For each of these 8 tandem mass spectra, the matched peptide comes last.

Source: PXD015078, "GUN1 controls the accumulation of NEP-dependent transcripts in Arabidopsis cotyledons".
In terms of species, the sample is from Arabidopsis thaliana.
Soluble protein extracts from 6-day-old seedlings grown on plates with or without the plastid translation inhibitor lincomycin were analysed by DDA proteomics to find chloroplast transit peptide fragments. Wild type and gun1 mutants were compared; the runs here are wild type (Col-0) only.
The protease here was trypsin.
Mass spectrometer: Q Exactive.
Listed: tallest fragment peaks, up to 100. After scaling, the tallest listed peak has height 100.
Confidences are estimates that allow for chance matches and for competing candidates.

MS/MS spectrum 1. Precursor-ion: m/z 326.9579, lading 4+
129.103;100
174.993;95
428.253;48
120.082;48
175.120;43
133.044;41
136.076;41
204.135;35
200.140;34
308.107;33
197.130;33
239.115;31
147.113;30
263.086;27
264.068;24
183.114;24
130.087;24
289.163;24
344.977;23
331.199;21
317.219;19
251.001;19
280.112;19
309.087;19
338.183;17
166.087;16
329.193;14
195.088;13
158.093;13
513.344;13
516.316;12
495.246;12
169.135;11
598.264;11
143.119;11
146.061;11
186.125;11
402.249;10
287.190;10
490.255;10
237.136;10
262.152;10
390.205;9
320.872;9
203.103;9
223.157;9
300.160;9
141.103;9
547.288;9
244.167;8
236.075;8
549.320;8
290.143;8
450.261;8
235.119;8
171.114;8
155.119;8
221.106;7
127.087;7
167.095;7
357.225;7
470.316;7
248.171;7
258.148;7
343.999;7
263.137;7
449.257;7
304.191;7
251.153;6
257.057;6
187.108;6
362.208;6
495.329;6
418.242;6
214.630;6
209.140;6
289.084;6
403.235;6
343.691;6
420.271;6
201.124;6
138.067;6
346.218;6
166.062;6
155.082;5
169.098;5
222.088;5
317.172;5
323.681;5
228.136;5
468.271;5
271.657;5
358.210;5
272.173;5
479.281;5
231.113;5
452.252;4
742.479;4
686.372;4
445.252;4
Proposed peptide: THVKPTKPVLGK
Conf.: fairly high
Next best: -
Backbone bonds with an ion: 8 of 11 | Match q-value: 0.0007 | Residues whose order the peaks leave open: T1-H2, T6-K7, P8-V9
Annotated peaks: 129.103 (y1-H2O); 130.087 (y1-NH3); 147.113 (y1); 186.125 (y2-H2O); 187.108 (y2-NH3); 204.135 (y2); 221.106 (b2-H2O); 239.115 (b2); 317.219 (y3); 338.183 (b3); 420.271 (y8^2+); 449.257 (b4-NH3); 513.344 (y5); 742.479 (y7)

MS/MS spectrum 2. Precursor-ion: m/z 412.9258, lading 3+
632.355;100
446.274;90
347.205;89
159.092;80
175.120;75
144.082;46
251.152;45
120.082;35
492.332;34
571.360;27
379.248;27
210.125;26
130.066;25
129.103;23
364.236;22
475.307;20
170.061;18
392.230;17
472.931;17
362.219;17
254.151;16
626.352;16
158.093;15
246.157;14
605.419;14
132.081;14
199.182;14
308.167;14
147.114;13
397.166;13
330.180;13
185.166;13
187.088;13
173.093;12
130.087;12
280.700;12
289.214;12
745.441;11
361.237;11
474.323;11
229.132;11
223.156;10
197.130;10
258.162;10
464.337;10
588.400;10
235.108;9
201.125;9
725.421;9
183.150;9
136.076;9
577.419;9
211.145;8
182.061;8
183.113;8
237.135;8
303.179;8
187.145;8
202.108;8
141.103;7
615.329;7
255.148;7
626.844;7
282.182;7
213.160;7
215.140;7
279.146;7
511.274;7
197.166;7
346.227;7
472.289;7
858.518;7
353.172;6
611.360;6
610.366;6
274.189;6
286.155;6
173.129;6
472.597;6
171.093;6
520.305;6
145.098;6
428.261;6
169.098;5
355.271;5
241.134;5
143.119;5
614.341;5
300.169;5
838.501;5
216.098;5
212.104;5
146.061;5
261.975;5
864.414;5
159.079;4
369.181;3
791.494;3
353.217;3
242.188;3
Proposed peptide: KLHLIWVTAR
Conf.: high
Next best: -
Backbone bonds with an ion: 8 of 9 | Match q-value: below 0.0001 | Residues whose order the peaks leave open: K1-L2
Annotated peaks: 145.098 (internal-TA-CO); 158.093 (y1-NH3); 159.092 (immonium W); 173.093 (internal-TA); 173.129 (internal-VT-CO); 175.120 (y1); 183.113 (internal-VT-H2O); 201.125 (internal-VT); 223.156 (internal-LH-CO); 229.132 (y2-NH3); 242.188 (b2); 246.157 (y2); 251.152 (internal-LH); 258.162 (internal-WV-CO); 286.155 (internal-WV); 308.167 (y5-NH3^2+); 330.180 (y3-NH3); 347.205 (y3); 361.237 (b3-H2O); 362.219 (b3-NH3); 364.236 (internal-LHL); 379.248 (b3); 428.261 (y4-H2O); 446.274 (y4); 464.337 (a4); 474.323 (b4-H2O); 475.307 (b4-NH3); 492.332 (b4); 577.419 (a5); 605.419 (b5); 614.341 (y5-H2O); 615.329 (y5-NH3); 632.355 (y5); 745.441 (y6); 791.494 (b6); 858.518 (y7)

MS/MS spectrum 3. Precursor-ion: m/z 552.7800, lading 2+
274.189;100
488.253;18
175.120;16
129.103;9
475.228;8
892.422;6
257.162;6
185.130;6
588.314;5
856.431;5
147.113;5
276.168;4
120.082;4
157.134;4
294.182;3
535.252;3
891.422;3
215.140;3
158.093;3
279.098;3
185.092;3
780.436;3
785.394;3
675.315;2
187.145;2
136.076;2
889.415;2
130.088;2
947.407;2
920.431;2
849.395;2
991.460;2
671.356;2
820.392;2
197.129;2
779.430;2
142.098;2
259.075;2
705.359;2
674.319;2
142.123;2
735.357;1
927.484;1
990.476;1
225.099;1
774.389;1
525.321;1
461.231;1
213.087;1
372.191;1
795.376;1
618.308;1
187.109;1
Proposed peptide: IAANM(ox)IGQDR
Conf.: high
Next best: -
Backbone bonds with an ion: 7 of 9 | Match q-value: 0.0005 | Residues whose order the peaks leave open: G7-D9
Annotated peaks: 157.134 (a2); 158.093 (y1-NH3); 175.120 (y1); 185.130 (b2); 475.228 (y4); 588.314 (y5); 671.356 (y6-CH4SO); 735.357 (y6); 785.394 (y7-CH4SO); 849.395 (y7); 856.431 (y8-CH4SO); 920.431 (y8); 991.460 (y9)

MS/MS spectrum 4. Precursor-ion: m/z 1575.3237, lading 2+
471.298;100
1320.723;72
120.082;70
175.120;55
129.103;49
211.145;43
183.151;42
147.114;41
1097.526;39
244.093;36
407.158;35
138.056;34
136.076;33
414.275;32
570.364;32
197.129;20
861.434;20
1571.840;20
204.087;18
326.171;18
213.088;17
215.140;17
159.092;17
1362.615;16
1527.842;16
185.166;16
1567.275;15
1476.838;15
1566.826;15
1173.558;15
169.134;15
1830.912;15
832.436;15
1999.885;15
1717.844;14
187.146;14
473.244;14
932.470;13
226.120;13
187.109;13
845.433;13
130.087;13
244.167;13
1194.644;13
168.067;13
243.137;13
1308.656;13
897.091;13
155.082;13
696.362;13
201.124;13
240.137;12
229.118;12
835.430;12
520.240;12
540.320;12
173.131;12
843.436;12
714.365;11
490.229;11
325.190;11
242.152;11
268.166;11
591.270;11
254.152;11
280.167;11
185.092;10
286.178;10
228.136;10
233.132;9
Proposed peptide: NEYLAGDFVSLADLAHLPFTEYLVGPIGK
Conf.: fairly high
Next best: -
Backbone bonds with an ion: 9 of 28 | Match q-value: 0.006 | Residues whose order the peaks leave open: N1-E2, G6-L17, P18-L23, P26-G28
Annotated peaks: 120.082 (immonium F); 129.103 (y1-H2O); 130.087 (y1-NH3); 136.076 (immonium Y); 147.114 (y1); 187.109 (y2-NH3); 242.152 (internal-LAG); 244.093 (b2); 254.152 (internal-VGP); 268.166 (internal-GPI); 325.190 (internal-GPIG); 407.158 (b3); 414.275 (y4); 471.298 (y5); 520.240 (b4); 570.364 (y6); 591.270 (b5); 1320.723 (y12); 1566.826 (p-NH3^2+)

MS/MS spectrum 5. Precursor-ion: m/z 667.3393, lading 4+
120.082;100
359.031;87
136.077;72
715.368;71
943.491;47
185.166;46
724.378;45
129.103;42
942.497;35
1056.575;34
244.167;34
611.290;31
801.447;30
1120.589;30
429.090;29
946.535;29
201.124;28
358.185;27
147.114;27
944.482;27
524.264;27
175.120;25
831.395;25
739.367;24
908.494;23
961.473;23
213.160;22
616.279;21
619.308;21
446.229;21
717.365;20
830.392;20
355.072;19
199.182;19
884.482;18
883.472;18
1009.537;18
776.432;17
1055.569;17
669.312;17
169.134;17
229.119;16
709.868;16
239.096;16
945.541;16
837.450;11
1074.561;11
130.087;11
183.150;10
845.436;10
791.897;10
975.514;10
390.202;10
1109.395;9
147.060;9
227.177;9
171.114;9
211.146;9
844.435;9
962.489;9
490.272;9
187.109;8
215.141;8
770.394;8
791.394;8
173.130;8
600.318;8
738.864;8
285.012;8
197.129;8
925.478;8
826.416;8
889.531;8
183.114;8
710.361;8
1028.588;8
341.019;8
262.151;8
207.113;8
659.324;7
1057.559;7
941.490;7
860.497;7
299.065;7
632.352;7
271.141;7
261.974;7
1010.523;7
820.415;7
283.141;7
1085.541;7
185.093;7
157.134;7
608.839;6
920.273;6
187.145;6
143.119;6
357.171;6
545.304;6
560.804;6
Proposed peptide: VEAYHGLLMAYSDAGLDLKEVESR
Conf.: fairly high
Next best: -
Backbone bonds with an ion: 12 of 23 | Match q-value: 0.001 | Residues whose order the peaks leave open: V1-E2, A3-L7, M9-A10, S12-D13, A14-L16, L18-K19, V21-E22
Annotated peaks: 136.077 (immonium Y); 175.120 (y1); 201.124 (a2); 229.119 (b2); 262.151 (y2); 490.272 (y4); 600.318 (y11-NH3^2+); 608.839 (y11^2+); 619.308 (y5); 659.324 (b12-H2O^2+); 709.868 (y13^2+); 770.394 (b7); 791.394 (y14^2+); 791.897 (y14^2+ isotope); 831.395 (b23^3+); 860.497 (y7); 883.472 (b8); 884.482 (b8 isotope); 975.514 (y8); 1057.559 (a10); 1085.541 (b10)

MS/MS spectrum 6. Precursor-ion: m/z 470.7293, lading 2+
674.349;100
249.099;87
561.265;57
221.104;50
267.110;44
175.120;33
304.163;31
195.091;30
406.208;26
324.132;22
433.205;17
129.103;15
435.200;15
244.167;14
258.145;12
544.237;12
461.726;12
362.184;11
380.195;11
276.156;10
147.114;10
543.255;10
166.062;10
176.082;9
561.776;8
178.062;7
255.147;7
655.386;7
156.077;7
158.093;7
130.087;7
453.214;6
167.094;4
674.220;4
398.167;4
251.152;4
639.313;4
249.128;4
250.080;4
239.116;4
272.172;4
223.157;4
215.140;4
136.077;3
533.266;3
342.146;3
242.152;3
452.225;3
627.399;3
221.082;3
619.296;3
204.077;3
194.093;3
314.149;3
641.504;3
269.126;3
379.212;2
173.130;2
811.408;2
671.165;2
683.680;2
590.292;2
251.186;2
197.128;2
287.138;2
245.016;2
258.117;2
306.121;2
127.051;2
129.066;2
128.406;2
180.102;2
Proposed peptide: EHLQEER
Conf.: high
Next best: -
Backbone bonds with an ion: 6 of 6 | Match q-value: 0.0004 | Residues whose order the peaks leave open: none
Annotated peaks: 158.093 (y1-NH3); 175.120 (y1); 223.157 (internal-HL-CO); 239.116 (a2); 242.152 (internal-LQ); 249.099 (b2-H2O); 251.152 (internal-HL); 267.110 (b2); 287.138 (y2-NH3); 304.163 (y2); 362.184 (b3-H2O); 379.212 (internal-HLQ); 380.195 (b3); 406.208 (y6^2+); 433.205 (y3); 461.726 (p-H2O^2+); 543.255 (y4-H2O); 544.237 (y4-NH3); 561.265 (y4); 674.349 (y5); 811.408 (y6)

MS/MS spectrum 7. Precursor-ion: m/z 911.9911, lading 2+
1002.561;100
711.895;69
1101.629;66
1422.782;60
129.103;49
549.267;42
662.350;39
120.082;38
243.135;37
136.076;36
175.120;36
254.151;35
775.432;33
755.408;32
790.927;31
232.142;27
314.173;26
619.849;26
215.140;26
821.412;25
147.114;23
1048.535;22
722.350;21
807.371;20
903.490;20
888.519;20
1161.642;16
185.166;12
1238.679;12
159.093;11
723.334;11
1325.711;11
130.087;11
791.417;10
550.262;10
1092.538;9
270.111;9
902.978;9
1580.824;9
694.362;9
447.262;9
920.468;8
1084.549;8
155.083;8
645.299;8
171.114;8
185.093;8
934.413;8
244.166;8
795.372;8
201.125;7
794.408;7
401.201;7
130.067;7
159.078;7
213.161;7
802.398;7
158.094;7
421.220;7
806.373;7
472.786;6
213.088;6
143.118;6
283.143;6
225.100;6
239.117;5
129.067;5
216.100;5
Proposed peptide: LEASPSHVNLILSTEGR
Conf.: high
Next best: -
Backbone bonds with an ion: 13 of 16 | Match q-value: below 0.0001 | Residues whose order the peaks leave open: L1-E2, S13-E15
Annotated peaks: 158.094 (y1-NH3); 159.078 (internal-AS); 175.120 (y1); 185.093 (internal-SP); 201.125 (internal-LS); 215.140 (a2); 225.100 (internal-SH); 232.142 (y2); 243.135 (b2); 314.173 (b3); 401.201 (b4); 421.220 (internal-PSHV); 549.267 (y5); 619.849 (y11^2+); 662.350 (y6); 711.895 (y13^2+); 722.350 (b7); 755.408 (y14^2+); 775.432 (y7); 790.927 (y15^2+); 821.412 (b8); 888.519 (y8); 902.978 (p-H2O^2+); 903.490 (p-NH3^2+); 1002.561 (y9); 1048.535 (b10); 1101.629 (y10); 1161.642 (b11); 1238.679 (y11); 1325.711 (y12); 1422.782 (y13); 1580.824 (y15)

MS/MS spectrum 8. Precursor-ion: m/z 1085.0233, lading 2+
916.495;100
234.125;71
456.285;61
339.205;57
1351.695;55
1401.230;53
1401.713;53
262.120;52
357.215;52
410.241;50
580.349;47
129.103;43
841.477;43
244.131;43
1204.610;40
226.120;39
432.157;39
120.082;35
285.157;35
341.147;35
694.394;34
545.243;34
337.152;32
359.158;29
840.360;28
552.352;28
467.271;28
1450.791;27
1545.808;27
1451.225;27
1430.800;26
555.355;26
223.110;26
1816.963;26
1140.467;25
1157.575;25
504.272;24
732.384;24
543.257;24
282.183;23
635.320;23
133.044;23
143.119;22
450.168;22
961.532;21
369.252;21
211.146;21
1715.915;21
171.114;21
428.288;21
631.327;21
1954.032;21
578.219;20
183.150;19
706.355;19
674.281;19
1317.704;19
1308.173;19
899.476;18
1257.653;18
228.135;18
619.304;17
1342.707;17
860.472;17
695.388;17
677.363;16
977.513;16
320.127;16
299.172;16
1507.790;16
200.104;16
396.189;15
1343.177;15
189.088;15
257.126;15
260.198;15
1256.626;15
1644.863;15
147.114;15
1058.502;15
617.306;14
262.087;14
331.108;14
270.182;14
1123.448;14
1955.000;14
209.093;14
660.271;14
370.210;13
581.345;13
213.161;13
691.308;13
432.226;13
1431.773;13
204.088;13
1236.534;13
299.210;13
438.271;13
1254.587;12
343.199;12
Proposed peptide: STC(cam)TINYGNELPLAQGINFG
Conf.: fairly high
Next best: -
Backbone bonds with an ion: 9 of 19 | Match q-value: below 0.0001 | Protein: Aldehyde dehydrogenase family 7 member B4 (ALDH7B4, Q9SYG7) | Protein positions: 489-508 | Species: Arabidopsis thaliana | Residues whose order the peaks leave open: S1-T2, C3-T4, I5-Y7, G8-E10, P12-L13, Q15-I17, F19-G20
Annotated peaks: 120.082 (immonium F); 133.044 (immonium C(cam)); 189.088 (b2); 223.110 (y2); 320.127 (y3-NH3); 331.108 (b3-H2O); 337.152 (y3); 432.157 (b4-H2O); 432.226 (y4-H2O); 450.168 (b4); 545.243 (b5-H2O); 635.320 (y6); 660.271 (b6-NH3); 706.355 (y7); 840.360 (b7); 916.495 (y9); 1123.448 (b10-NH3); 1140.467 (b10); 1236.534 (b11-NH3)